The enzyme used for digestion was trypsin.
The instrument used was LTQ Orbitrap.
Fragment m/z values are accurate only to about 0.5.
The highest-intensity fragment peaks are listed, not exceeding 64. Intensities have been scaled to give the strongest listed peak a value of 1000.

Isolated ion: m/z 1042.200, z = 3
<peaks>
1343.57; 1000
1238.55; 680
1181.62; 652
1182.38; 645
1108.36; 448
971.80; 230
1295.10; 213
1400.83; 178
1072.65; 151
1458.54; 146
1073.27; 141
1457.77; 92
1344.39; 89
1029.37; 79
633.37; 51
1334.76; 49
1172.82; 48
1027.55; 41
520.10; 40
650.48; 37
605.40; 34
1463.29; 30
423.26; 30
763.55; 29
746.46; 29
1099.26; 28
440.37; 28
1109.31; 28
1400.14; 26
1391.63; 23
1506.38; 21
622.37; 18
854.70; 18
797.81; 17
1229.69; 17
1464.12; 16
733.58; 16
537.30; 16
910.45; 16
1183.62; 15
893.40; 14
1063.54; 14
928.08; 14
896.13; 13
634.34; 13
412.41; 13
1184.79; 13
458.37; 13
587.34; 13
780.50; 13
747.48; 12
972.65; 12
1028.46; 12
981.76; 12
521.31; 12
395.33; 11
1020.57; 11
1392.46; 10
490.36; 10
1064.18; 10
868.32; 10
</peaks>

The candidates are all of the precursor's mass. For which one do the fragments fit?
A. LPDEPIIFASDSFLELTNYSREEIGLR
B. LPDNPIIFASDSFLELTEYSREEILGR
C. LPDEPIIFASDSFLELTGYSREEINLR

B (LPDNPIIFASDSFLELTEYSREEILGR).

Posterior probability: 0.99
Interpreted peaks: 971.80 y_16++, 1029.37 y_17++, 1072.65 y_18++, 1108.36 y_19++, 1181.62 y_20++, 1238.55 y_21++, 1295.10 y_22++, 1343.57 y_23++, 1400.14 y_24++, 1457.77 y_25++, 1506.38 y_26++, 650.48 b_6+, 763.55 b_7+, 1099.26 y_19-H2O++, 1172.82 y_20-H2O++, 423.26 b_4-NH3+, 520.10 b_5-NH3+, 633.37 b_6-NH3+, 746.46 b_7-NH3+, 634.34 b_6-NH3+ isotope, 747.48 b_7-NH3+ isotope